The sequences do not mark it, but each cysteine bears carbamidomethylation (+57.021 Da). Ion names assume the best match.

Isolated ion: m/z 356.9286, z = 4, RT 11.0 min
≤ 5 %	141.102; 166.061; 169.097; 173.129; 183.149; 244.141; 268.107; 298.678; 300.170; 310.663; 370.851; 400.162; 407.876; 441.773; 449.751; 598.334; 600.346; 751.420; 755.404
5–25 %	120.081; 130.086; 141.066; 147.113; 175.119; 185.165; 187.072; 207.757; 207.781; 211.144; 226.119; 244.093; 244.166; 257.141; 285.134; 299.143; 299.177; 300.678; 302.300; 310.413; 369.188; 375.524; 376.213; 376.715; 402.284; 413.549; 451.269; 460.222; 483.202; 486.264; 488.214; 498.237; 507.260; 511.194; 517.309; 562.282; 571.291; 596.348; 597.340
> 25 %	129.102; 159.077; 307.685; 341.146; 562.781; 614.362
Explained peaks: y1+ +K (147.113), y3+ +RV (402.284), y4+ +D (517.309), y5+ +P (614.362), y5++ (307.685), y6+ +H (751.420), y6++ (376.213), y7++ +F (449.751), y7+++ (300.170), y8++ +D (507.260), y9++ +Q (571.291), y10+++ +P (413.549), y10++++ (310.413), b2+ +DA (187.072), y1-H2O+ (129.102), y1-NH3+ (130.086), y5-H2O+ (596.348), y5-NH3+ (597.340), y5-H2O++ (298.678), y9-H2O++ (562.282), y9-NH3++ (562.781), a2+ (159.077), int AP-CO (141.102), int AP (169.097), int PQ (226.119), int QD (244.093), int FH-CO (257.141), int FH (285.134), int PQD (341.146), int PDR (369.188), int DFH (400.162), int PQDF (488.214), imm. F (120.081), y10++++ isotope (310.663)
Sequence: DAPQDFHPDRVK, secure, 99%
Modifications: none; Chemical formula: C62H93N19O20; Precursor mass error: +0.6 ppm; Order not shown by the fragments: D1-A2, R10-V11

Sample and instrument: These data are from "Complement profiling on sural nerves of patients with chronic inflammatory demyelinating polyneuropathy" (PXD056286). Origin (species): Homo sapiens. Sample details: material: sural nerve. Digestion protease: trypsin. Spectra were recorded on Q Exactive HF using HCD fragmentation.